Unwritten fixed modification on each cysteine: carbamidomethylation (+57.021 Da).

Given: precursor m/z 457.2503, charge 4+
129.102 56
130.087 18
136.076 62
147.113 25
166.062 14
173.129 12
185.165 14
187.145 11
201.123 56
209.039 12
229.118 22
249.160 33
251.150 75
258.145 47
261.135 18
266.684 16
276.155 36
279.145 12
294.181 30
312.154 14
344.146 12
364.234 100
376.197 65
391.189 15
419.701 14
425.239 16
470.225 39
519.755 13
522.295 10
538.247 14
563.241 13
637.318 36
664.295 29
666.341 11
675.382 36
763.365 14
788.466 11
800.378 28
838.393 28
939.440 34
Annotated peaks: [(129.10, "y1-H2O"), (130.09, "y1-NH3"), (147.11, "y1"), (173.13, "int(VT-CO)"), (201.12, "int(VT)"), (229.12, "int(DI)"), (251.15, "b2"), (258.15, "y2-H2O"), (276.16, "y2"), (312.15, "int(PVD)"), (364.23, "b3"), (419.70, "y7++"), (425.24, "int(LPVD)"), (470.23, "y8++"), (519.76, "y9++"), (538.25, "y4"), (666.34, "y5"), (675.38, "b6"), (763.37, "y6-H2O"), (788.47, "b7"), (838.39, "y7"), (939.44, "y8")]
Best match: IHLPVDIVTGDKFDEK
Confidence in the match: 0.99
Runners-up: none in contention
Modified residues: none; Elemental formula: C83H132N20O26; Monoisotopic mass: 1824.9622 Da; Error: +5.4 ppm; Explained intensity: 62%; Cleavages seen: 10 of 15; Source protein: Phosphoglycerate kinase (M513_03055, A0A085MFD5); Protein's organism: Trichuris suis; Observed mass: 1824.972 Da; Residues the ladder does not order: I1-H2, P4-D6, G10-D11, F13-D14

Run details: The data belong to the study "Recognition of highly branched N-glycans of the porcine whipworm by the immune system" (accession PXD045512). The sample was taken from Trichuris suis. The peptides result from digestion with trypsin. Recorded on Q Exactive.